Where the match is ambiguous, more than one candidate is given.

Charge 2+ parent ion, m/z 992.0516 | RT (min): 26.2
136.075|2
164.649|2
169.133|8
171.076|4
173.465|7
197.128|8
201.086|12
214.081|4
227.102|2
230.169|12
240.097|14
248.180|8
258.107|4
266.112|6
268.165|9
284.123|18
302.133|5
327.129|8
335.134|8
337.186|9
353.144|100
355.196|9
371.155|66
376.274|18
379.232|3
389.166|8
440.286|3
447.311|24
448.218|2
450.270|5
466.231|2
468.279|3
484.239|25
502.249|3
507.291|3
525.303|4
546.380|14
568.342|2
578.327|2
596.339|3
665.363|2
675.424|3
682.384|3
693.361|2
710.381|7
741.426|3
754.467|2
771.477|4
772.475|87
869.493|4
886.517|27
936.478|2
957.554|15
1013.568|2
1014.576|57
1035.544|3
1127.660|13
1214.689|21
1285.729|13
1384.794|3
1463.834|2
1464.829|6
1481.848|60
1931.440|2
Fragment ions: 376.274 y(1)+ +K(tmt) | 447.311 y(2)+ +A | 546.380 y(3)+ +V | 675.424 y(4)+ +E | 772.475 y(5)+ +P | 886.517 y(6)+ +N | 957.554 y(7)+ +A | 1014.576 y(8)+ +G | 1127.660 y(9)+ +L | 1214.689 y(10)+ +S | 1285.729 y(11)+ +A | 1384.794 y(12)+ +V | 1481.848 y(13)+ +P | 741.426 y(13)++ | 201.086 b(2)+ +(ac)-AS | 302.133 b(3)+ +T | 389.166 b(4)+ +S | 502.249 b(5)+ +I | 754.467 y(5)-H2O+ | 869.493 y(6)-NH3+ | 1463.834 y(13)-H2O+ | 1464.829 y(13)-NH3+ | 284.123 b(3)-H2O+ | 371.155 b(4)-H2O+ | 484.239 b(5)-H2O+ | 169.133 internal PV-CO | 197.128 internal PV | 227.102 internal PE | 268.165 internal PVA | 355.196 internal PVAS | 468.279 internal PVASL | 525.303 internal PVASLG | 230.169 tag ion
Best candidate: (ac)-ASTSIPVASLGANPEVAK(tmt), very strong, 99%
Modifications: acetylation on the N-terminus and a TMT 6/10/11-plex tag on K18 | Elemental formula: C84[13C]4H148N21[15N]O29 | Precursor mass error: -0.0 ppm | Protein's organism: Chaetomium thermophilum | Neutral mass: 1982.089 Da

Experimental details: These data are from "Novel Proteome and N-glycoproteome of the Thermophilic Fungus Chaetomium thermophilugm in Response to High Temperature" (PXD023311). organism=Thermochaetoides thermophila. The protease used was trypsin. MS instrument: Q Exactive Plus | fragmentation: HCD.